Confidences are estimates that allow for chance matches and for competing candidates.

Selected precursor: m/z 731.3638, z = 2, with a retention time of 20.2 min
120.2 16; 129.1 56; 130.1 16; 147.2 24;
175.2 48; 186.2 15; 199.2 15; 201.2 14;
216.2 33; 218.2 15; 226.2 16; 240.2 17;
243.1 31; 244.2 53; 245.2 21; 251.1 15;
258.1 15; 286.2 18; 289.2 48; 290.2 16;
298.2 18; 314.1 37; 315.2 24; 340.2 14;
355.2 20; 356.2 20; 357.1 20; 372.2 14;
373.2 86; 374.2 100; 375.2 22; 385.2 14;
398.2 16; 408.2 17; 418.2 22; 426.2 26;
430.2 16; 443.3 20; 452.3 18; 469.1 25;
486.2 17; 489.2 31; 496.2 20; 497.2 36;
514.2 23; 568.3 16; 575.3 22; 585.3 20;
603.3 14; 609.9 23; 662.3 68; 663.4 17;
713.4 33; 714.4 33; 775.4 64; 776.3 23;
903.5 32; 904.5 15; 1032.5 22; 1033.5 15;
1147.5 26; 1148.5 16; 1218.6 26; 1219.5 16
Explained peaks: 175.2 y1; 375.2 y3; 575.3 y5; 662.3 y6; 775.4 y7; 903.5 y8; 452.3 y8 2+; 1032.5 y9; 1147.5 y10; 1218.6 y11; 609.9 y11 2+; 244.2 b2; 430.2 b4; 486.2 y4-H2O; 298.2 b3-NH3; 216.2 a2; 663.4 y6 isotope; 776.3 y7 isotope; 904.5 y8 isotope; 1033.5 y9 isotope; 1148.5 y10 isotope; 1219.5 y11 isotope
Leading candidate: NEADEKLSAELSR
Certainty: 99%
Modified residues: none
Share of listed intensity explained: 36%
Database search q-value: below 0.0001
Protein match: RNA polymerase-associated protein RapA (rapA, P60241)
Position in protein: 908-920
Order not shown by the fragments: N1-E2, A9-E10, L11-S12

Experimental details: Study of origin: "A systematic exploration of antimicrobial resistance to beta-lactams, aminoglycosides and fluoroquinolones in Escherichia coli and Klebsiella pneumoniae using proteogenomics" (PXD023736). Source species: Escherichia coli. Enzyme used for proteolysis: trypsin. Fragmentation by HCD; spectra measured on Orbitrap Fusion Lumos. MS2 resolution: low (0.5 m/z tolerance).